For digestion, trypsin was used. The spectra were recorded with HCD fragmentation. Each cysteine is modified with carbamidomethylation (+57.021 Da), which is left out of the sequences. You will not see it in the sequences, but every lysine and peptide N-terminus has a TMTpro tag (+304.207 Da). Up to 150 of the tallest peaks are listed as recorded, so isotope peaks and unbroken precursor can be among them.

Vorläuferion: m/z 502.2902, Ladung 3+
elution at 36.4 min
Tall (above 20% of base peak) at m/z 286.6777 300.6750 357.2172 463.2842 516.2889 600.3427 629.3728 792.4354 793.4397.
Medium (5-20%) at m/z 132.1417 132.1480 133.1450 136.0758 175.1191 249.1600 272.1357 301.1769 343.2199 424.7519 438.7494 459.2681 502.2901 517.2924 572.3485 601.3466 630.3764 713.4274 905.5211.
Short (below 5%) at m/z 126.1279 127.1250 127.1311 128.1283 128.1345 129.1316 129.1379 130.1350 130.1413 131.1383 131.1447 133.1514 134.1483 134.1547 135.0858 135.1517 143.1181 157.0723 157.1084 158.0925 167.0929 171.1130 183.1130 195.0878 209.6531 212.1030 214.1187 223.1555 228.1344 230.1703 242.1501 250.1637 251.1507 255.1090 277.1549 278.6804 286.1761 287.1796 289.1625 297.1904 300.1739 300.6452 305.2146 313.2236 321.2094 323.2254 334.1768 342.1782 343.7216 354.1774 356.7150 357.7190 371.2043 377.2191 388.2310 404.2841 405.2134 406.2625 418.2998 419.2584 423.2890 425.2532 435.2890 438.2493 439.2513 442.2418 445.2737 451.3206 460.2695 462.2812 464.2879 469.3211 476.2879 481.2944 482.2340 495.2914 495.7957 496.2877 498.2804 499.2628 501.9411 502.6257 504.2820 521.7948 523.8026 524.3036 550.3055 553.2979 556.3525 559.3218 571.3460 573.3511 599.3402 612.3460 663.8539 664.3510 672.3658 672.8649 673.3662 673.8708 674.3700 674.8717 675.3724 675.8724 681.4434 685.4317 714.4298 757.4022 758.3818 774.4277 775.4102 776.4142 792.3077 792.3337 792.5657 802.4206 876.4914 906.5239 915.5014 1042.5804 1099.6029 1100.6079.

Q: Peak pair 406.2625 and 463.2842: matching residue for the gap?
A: Peak-to-peak difference 57.0217; matches glycine (G), residue mass 57.0215.

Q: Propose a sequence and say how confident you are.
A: TGHIYLGAVNR 99%

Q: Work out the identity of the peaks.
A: tag reporter (126.13); tag reporter (127.13); tag reporter (127.13); tag reporter (128.13); tag reporter (128.13); tag reporter (129.13); tag reporter (129.14); tag reporter (130.14); tag reporter (130.14); tag reporter (131.14); tag reporter (131.14); tag reporter (132.14); tag reporter (132.15); tag reporter (133.15); tag reporter (133.15); tag reporter (134.15); tag reporter (134.15); tag reporter (135.15); Y immonium (136.08); internal LG-CO (143.12); y1-H2O (157.11); y1-NH3 (158.09); internal GH-CO (167.09); internal LG (171.11); y1 (175.12); internal GH (195.09); internal VN (214.12); internal HI-CO (223.16); internal GAV (228.13); internal LGA (242.15); internal IY-CO (249.16); internal IY-CO M+1 (250.16); internal HI (251.15); y2-NH3 (272.14); internal IY (277.15); y2 (289.16); b3(2+) (300.68); b3(2+) M+1 (301.18); whole tag (305.21); internal YLG (334.18); internal GAVN (342.18); b4(2+) (357.22); b4(2+) M+1 (357.72); y3-NH3 (371.20); y3 (388.23); internal YLGA (405.21); b1 (406.26); a2 (435.29); b5(2+) (438.75); b5(2+) M+1 (439.25); y4-NH3 (442.24); b2-H2O (445.27); y4 (459.27); y4 M+1 (460.27); b2 (463.28); b2 M+1 (464.29); b6(2+) (495.29); b6(2+) M+1 (495.80); parent-H2O(3+) (496.29); y5-NH3 (499.26); parent(3+) (502.29); parent(3+) M+1 (502.63); y5 (516.29); y5 M+1 (517.29); y9(2+) (521.79); b7(2+) (523.80); b7(2+) M+1 (524.30); y10(2+) (550.31); b8(2+) (559.32); a3 (572.35); a3 M+1 (573.35); b3 (600.34); b3 M+1 (601.35); y6-NH3 (612.35); y6 (629.37); y6 M+1 (630.38); a4 (685.43); b4 (713.43); b4 M+1 (714.43); y7-NH3 (775.41); y7-NH3 M+1 (776.41); y7 (792.44); y7 M+1 (793.44); b5 (876.49); y8 (905.52); y8 M+1 (906.52); y9 (1042.58); y10 (1099.60); y10 M+1 (1100.61)

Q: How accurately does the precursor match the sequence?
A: Against the calculated m/z of 502.2900, the error is +0.3 ppm.

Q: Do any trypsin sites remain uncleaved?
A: No, none.

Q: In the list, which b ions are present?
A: b1, b2, b3, b4, b5, b6, b7 and b8.

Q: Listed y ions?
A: y1, y2, y3, y4, y5, y6, y7, y8, y9 and y10.